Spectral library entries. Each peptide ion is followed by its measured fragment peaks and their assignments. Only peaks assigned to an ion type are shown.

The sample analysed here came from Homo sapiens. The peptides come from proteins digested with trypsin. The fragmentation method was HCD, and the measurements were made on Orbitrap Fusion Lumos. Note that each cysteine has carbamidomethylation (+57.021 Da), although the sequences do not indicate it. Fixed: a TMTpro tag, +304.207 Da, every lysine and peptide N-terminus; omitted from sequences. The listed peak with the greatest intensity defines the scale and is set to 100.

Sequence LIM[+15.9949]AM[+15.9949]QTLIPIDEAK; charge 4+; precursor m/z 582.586
305.214:9 [cleaved tag]
326.171:43 [int. PID]
418.299:13 [b1]
451.320:100 [y1]
455.213:8 [int. PIDE]
522.357:57 [y2]
531.383:20 [b2]
633.389:7 [y3-H2O]
651.400:14 [y3]
678.418:20 [b3]
748.416:5 [y4-H2O]
749.455:23 [b4]
766.426:40 [y4]
879.511:6 [y5]
896.491:22 [b5]
976.561:6 [y6]
1107.584:5 [b7-H2O]
Est. probability: 0.99

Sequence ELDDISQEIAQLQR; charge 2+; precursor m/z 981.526
175.119:43 [y1]
406.263:20 [a1]
434.257:80 [b1]
615.357:21 [y5]
662.369:51 [b3]
728.441:40 [y6]
777.395:100 [b4]
890.479:38 [b5]
977.512:19 [b6]
985.543:18 [y8]
1072.574:39 [y9]
1073.576:48 [y9 13C]
1185.658:78 [y10]
1234.611:30 [b8]
1235.614:36 [b8 13C]
1300.685:67 [y11]
1415.712:19 [y12]
1528.795:21 [y13]
Est. probability: 0.99